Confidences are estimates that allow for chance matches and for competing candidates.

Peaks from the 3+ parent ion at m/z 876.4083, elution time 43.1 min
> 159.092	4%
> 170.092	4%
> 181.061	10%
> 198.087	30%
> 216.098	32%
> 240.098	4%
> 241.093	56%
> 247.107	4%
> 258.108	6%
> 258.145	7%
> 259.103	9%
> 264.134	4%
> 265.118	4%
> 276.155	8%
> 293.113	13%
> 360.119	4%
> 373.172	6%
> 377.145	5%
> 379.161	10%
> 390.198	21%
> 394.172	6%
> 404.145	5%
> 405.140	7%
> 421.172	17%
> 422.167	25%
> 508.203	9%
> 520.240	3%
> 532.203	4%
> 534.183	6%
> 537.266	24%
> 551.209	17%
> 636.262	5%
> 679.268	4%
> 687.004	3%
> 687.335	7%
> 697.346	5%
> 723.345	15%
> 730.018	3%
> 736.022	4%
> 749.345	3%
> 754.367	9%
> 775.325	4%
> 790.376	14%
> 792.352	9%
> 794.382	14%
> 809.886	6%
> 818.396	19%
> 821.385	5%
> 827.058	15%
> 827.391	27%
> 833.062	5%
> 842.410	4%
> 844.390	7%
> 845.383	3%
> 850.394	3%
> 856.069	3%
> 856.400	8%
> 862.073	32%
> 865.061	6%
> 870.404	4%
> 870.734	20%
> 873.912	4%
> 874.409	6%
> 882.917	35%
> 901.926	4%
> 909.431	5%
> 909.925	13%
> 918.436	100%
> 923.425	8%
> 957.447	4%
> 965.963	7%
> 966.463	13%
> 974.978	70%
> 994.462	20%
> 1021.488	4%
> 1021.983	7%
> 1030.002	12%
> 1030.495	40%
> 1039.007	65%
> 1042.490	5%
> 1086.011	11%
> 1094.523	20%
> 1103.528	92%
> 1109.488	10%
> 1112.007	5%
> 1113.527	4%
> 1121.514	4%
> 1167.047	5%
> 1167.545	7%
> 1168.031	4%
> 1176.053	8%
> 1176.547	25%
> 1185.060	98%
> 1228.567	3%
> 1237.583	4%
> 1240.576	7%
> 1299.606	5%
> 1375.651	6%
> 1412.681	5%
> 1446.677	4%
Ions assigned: y(2) +EK 276.155, y(3) +N 390.198, y(4) +F 537.266, y(5) +W 723.345, y(6) +A 794.382, y(7) +E 923.425, y(8) +A 994.462, y(9) +D 1109.488, y(10) +K 1237.583, y(11)²⁺ +R 697.346, y(12)²⁺ +N 754.367, y(13)²⁺ +Q 818.396, y(14)²⁺ +E 882.917, y(15)²⁺ +A 918.436, y(16)²⁺ +L 974.978, y(17)²⁺ +Q 1039.007, y(18)²⁺ +E 1103.528, y(18)³⁺ 736.022, y(19)²⁺ +Y 1185.060, y(19)³⁺ 790.376, y(20)³⁺ +Q 833.062, b(2) +[+43.0058]-SQ 259.103, b(3) +Y 422.167, b(4) +E 551.209, b(5) +Q 679.268, b(6) +L 792.352, y(2)-H2O 258.145, y(3)-NH3 373.172, y(4)-NH3 520.240, y(13)-NH3²⁺ 809.886, y(14)-H2O²⁺ 873.912, y(14)-NH3²⁺ 874.409, y(15)-H2O²⁺ 909.431, y(15)-NH3²⁺ 909.925, y(16)-NH3²⁺ 966.463, y(17)-H2O²⁺ 1030.002, y(17)-NH3²⁺ 1030.495, y(18)-H2O²⁺ 1094.523, y(19)-H2O²⁺ 1176.053, y(20)-NH3²⁺ 1240.576, b(2)-H2O 241.093, b(3)-NH3 405.140, b(4)-NH3 534.183, b(6)-NH3 775.325, b(7)-H2O 845.383, b(14)-NH3²⁺ 844.390, b(19)-NH3²⁺ 1168.031, a(3) 394.172, precursor-H2O³⁺ 870.404, precursor-NH3³⁺ 870.734, int EQ-H2O 240.098, int EQ 258.108, int YE-CO 265.118, int YE 293.113, int QYE 421.172, Imm-W 159.092
Potential peptides:
1. [+43.0058]-SQYEQLAEQNRKDAEAWFNEK (fairly high, 90%)
Formula: C113H167N33O40 | Mass error: -0.7 ppm | Bond coverage: 19 of 20 | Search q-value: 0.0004 | From protein: Keratin, type I cytoskeletal 10 (KRT10, P13645) | Protein positions: 323-343 | Taxon: Homo sapiens | Precursor neutral mass: 2626.203 Da | Order not shown by the fragments: E20-K21

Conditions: organism=Homo sapiens. The sample: material: post mortem brain cortex. Digestion was done with trypsin. The measurements used Orbitrap Fusion Lumos as the mass spectrometer and HCD for fragmentation.